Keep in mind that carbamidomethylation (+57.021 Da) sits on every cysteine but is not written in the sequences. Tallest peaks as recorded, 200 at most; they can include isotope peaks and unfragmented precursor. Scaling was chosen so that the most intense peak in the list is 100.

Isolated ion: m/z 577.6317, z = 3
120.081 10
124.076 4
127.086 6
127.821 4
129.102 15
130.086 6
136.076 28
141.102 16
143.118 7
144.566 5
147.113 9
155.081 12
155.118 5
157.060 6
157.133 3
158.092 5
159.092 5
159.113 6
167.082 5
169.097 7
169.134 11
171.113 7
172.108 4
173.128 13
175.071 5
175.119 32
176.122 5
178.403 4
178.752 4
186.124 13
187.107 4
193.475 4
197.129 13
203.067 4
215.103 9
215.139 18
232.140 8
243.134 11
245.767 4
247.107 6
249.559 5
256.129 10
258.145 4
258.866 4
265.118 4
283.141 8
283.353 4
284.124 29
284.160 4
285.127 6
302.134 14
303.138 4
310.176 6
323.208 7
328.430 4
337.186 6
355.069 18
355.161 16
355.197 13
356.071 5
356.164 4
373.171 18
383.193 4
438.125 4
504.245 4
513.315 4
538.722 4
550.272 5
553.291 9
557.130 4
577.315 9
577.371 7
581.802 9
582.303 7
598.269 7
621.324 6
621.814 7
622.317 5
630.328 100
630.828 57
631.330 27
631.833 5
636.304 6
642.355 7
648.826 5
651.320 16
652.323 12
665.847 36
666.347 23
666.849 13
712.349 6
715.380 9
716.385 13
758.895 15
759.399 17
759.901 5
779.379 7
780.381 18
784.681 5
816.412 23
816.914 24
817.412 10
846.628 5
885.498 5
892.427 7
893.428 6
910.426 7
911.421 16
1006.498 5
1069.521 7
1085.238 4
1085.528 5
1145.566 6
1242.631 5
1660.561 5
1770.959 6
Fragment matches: y_12^2 630.328; y_12^2 13C 630.828; y_13^2 665.847; y_1 175.119; b_3-H2O 284.124; y_12^2 13C2 631.330; y_16^2 13C 816.914; y_16^2 816.412; y_13^2 13C 666.347; internal N(deam)SVA 373.171; y_15^2 13C 759.399; y_15^2 758.895; b_3 302.134; y_13^2 13C2 666.849; internal SVAP 355.197; y_16^2 13C2 817.412; imm F 120.081; y_10^2 553.291; y_14^2 715.380; b_2 215.103; y_11^2 581.802; y_11^2 13C 582.303; y_12-NH3^2 621.814; y_11-NH3 1145.566; y_12-H2O^2 621.324; b_3-H2O 13C 285.127; y_12^2 13C3 631.833; y_1-NH3 158.092; y_12-NH3^2 13C 622.317; y_1 13C 176.122; y_12-NH3 1242.631; y_15^2 13C2 759.901; internal PVS 284.160; internal SVA 258.145; b_4-H2O 383.193; b_3 13C 303.138; a_2 187.107
Ranked matches: {"VN(deam)SVAPGPVSGTEGFRR": "high"}
Formula: C74H119N23O25 | Mass error: -0.9 ppm | From protein: Peroxisomal 2,4-dienoyl-CoA reductase [(3E)-enoyl-CoA-producing] (decr2, A0A8C4GJ35)

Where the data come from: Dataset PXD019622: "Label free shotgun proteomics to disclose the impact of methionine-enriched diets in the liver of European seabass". Organism: Dicentrarchus labrax. The sample: material: liver; time: 85 days of feeding. Protease for the digest: trypsin. Tandem mass spectra were obtained on Q Exactive.